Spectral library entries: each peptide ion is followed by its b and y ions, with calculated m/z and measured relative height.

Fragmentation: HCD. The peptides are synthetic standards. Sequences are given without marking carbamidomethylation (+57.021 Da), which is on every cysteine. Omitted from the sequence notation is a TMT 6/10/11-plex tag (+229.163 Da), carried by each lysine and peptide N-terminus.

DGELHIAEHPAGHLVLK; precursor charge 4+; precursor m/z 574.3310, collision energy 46
345.197 90 b(1)+
376.276 559 y(1)+
391.206 539 b(5)++
402.219 100 b(2)+
419.789 10 y(5)++
447.748 130 b(6)++
483.266 130 b(7)++
489.360 599 y(2)+
531.261 999 b(3)+
532.345 10 y(8)++
547.788 190 b(8)++
588.428 370 y(3)+
644.345 829 b(4)+
664.843 30 b(10)++
701.512 160 y(4)+
728.873 20 b(12)++
781.404 250 b(5)+
838.571 20 y(5)+
894.488 80 b(6)+
965.525 70 b(7)+
1063.682 20 y(8)+
1094.568 90 b(8)+
1231.627 10 b(9)+

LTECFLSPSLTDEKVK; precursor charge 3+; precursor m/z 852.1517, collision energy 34
343.254 360 b(1)+
376.276 350 y(1)+
416.805 230 y(3)++
444.302 130 b(2)+
475.344 150 y(2)+
481.326 999 y(4)++
538.839 90 y(5)++
573.345 190 b(3)+
589.363 110 y(6)++
645.905 70 y(7)++
689.421 30 y(8)++
733.375 170 b(4)+
737.948 460 y(9)++
781.464 260 y(10)++
832.602 50 y(3)+
838.006 90 y(11)++
880.444 210 b(5)+
911.540 50 y(12)++
961.645 50 y(4)+
991.555 70 y(13)++
993.528 160 b(6)+
1040.555 50 b(14)++
1056.077 20 y(14)++
1076.672 50 y(5)+
1080.560 160 b(7)+
1090.090 50 b(15)++
1106.600 70 y(15)++
1177.719 60 y(6)+
1264.645 20 b(9)+
1290.803 10 y(7)+
1377.835 10 y(8)+
1474.888 40 y(9)+
1561.920 10 y(10)+

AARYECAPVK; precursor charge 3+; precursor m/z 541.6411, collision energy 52
264.676 303 b(3)++
286.702 34 y(3)++
301.207 483 b(1)+
372.244 404 b(2)+
376.276 999 y(1)+
410.729 225 b(5)++
475.344 382 y(2)+
490.745 225 b(6)++
526.263 56 b(7)++
528.346 90 b(3)+
572.397 471 y(3)+
574.790 34 b(8)++
643.434 90 y(4)+
691.409 34 b(4)+
820.451 123 b(5)+
980.482 34 b(6)+

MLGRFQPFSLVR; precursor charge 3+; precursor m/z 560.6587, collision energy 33
175.119 999 y(1)+
344.212 285 b(4)++
359.716 285 y(6)++
474.295 285 b(2)+
481.776 285 b(6)++
647.352 571 b(9)++
660.383 143 y(11)++
703.894 856 b(10)++
718.425 571 y(6)+
753.429 571 b(11)++

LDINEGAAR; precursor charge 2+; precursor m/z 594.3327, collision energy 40
175.119 979 y(1)+
246.156 80 y(2)+
317.193 50 y(3)+
343.254 260 b(1)+
374.215 699 y(4)+
458.281 999 b(2)+
503.257 70 y(5)+
571.365 240 b(3)+
617.300 100 y(6)+
685.408 320 b(4)+
730.384 549 y(7)+
814.451 110 b(5)+
845.411 160 y(8)+
871.472 210 b(6)+
942.509 100 b(7)+

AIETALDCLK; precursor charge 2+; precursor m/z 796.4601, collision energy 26
301.207 180 b(1)+
376.276 330 y(1)+
414.291 320 b(2)+
543.334 290 b(3)+
644.382 80 b(4)+
649.390 999 y(3)+
715.419 170 b(5)+
764.417 110 y(4)+
828.503 180 b(6)+
877.501 100 y(5)+
943.530 849 b(7)+
948.539 100 y(6)+
1049.586 270 y(7)+
1178.629 290 y(8)+
1216.645 210 b(9)+
1291.713 220 y(9)+

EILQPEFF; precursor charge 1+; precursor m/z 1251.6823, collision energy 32
313.155 40 y(2)+
359.213 300 b(1)+
472.297 420 b(2)+
539.250 60 y(4)+
585.381 609 b(3)+
713.440 999 b(4)+
939.535 140 b(6)+
1086.603 80 b(7)+

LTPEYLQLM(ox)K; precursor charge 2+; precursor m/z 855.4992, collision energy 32
343.254 779 b(1)+
376.276 300 y(1)+
444.302 999 b(2)+
523.311 100 y(2)+
633.852 30 y(8)++
636.395 100 y(3)+
670.397 200 b(4)+
684.376 20 y(9)++
764.454 100 y(4)+
833.461 270 b(5)+
877.538 70 y(5)+
946.545 180 b(6)+
1040.601 60 y(6)+
1074.603 200 b(7)+
1169.644 10 y(7)+
1187.687 130 b(8)+
1266.697 230 y(8)+
1334.723 20 b(9)+
1367.744 90 y(9)+

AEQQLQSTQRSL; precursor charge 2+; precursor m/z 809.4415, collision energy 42
132.102 40 y(1)+
219.134 140 y(2)+
301.207 739 b(1)+
375.235 160 y(3)+
430.250 829 b(2)+
503.294 150 y(4)+
558.308 639 b(3)+
604.341 90 y(5)+
686.367 999 b(4)+
691.373 170 y(6)+
700.378 90 b(10)++
743.894 30 b(11)++
799.451 410 b(5)+
819.432 160 y(7)+
927.510 210 b(6)+
932.516 110 y(8)+
1014.542 70 b(7)+
1060.575 100 y(9)+
1115.589 30 b(8)+
1188.633 140 y(10)+
1243.648 40 b(9)+
1317.676 90 y(11)+

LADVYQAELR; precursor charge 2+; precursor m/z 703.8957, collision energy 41
175.119 849 y(1)+
288.203 609 y(2)+
343.254 400 b(1)+
414.291 150 b(2)+
417.246 60 y(3)+
488.283 60 y(4)+
529.318 999 b(3)+
616.341 60 y(5)+
628.387 659 b(4)+
779.405 80 y(6)+
791.450 300 b(5)+
878.473 380 y(7)+
919.509 220 b(6)+
990.546 100 b(7)+
993.500 60 y(8)+
1064.537 160 y(9)+
1119.588 50 b(8)+

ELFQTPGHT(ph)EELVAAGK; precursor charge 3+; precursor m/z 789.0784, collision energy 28
359.213 40 b(1)+
376.276 240 y(1)+
433.297 509 y(2)+
472.297 60 b(2)+
504.334 529 y(3)+
570.306 210 b(8)++
575.371 999 y(4)+
619.365 50 b(3)+
660.813 90 b(9)++
674.440 549 y(5)+
682.345 40 y(10)++
725.334 130 b(10)++
747.424 190 b(4)+
759.382 250 y(12)++
787.524 340 y(6)+
846.398 589 b(12)++
848.472 380 b(5)+
895.932 340 b(13)++
916.567 140 y(7)+
931.450 150 b(14)++
966.969 70 b(15)++
1002.546 130 b(7)+
1045.609 70 y(8)+

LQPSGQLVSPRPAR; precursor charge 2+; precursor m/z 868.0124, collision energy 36
175.119 420 y(1)+
343.209 180 y(3)+
343.254 999 b(1)+
471.313 879 b(2)+
596.363 70 y(5)+
632.860 100 y(12)++
655.398 40 b(4)+
683.395 60 y(6)+
696.912 160 b(11)++
712.419 50 b(5)+
745.438 40 b(12)++
840.478 120 b(6)+
953.562 100 b(7)+
1052.630 170 b(8)+
1139.662 120 b(9)+
1264.712 400 y(12)+
1392.771 130 y(13)+
1560.906 160 b(13)+